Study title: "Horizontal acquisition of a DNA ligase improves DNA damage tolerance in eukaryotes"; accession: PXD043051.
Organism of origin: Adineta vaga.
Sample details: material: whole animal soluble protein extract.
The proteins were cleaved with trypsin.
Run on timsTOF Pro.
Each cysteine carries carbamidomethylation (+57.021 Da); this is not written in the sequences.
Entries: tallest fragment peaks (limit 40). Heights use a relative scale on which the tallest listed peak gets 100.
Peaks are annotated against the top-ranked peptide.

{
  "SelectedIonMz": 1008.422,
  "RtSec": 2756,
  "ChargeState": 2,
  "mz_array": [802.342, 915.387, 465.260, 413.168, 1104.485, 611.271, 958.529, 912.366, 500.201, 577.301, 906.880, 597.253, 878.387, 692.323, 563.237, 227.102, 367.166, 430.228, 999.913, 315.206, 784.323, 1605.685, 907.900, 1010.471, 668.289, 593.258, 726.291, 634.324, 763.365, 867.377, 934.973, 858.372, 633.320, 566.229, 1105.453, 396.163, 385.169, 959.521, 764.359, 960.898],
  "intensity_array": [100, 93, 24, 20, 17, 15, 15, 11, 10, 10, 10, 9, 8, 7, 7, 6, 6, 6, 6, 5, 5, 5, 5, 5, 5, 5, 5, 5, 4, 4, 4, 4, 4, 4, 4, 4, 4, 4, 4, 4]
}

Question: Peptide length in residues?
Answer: A total of 19 residues.

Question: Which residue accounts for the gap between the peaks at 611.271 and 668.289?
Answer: Between the peaks lies a gap of 57.018, matching glycine (G), for which the residue mass is 57.021.

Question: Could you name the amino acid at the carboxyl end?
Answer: Lysine [K].

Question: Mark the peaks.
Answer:
315.206: y3
430.228: y4
577.301: y5
692.323: y6
763.365: y7
878.387: y8
1104.485: y10
802.342: y15 2+
915.387: y17 2+
413.168: b4
611.271: b6
668.289: b7
912.366: b9
906.880: y17-NH3 2+
593.258: b6-H2O
385.169: a4
999.913: p-NH3 2+
227.102: PE internal
500.201: PTGDE internal
597.253: PEPTGD internal

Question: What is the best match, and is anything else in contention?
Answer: DAPEPTGDEPEDADFDAPK
Certainty: confident, 99%

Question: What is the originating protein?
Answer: AAA+ ATPase domain-containing protein (EDS130_LOCUS21941, A0A814RSU4, Adineta ricciae), residues 3004 to 3022 (not unique: other genes encoding it, 8).

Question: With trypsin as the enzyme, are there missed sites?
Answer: No missed cleavages.

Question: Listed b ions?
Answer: b4, b6, b7 and b9.

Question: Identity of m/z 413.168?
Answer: For m/z 413.168, the assignment is b4: the first 4 residues (DAPE), charge 1+.